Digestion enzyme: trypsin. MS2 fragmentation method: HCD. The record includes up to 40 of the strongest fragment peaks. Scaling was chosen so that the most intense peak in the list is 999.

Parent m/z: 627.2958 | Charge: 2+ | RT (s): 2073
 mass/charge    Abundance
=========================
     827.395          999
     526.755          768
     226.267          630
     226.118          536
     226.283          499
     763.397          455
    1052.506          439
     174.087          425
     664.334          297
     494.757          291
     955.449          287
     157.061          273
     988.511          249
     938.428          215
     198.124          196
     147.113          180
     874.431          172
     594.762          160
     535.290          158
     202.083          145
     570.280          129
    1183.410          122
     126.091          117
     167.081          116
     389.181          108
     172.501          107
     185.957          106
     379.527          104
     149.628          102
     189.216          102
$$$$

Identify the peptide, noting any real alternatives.
NSPQYEQM(ox)LK [99%]

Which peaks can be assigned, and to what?
mz,ion
147.11,y(1)+
174.09,a(2)+
198.12,PQ-CO internal
202.08,b(2)+
226.12,PQ internal
389.18,PQY internal
494.76,y(8)-CH4SO++
526.76,y(8)++
535.29,y(4)+
570.28,y(9)++
664.33,y(5)+
763.40,y(6)-CH4SO+
827.40,y(6)+
938.43,y(7)-NH3+
955.45,y(7)+
988.51,y(8)-CH4SO+
1052.51,y(8)+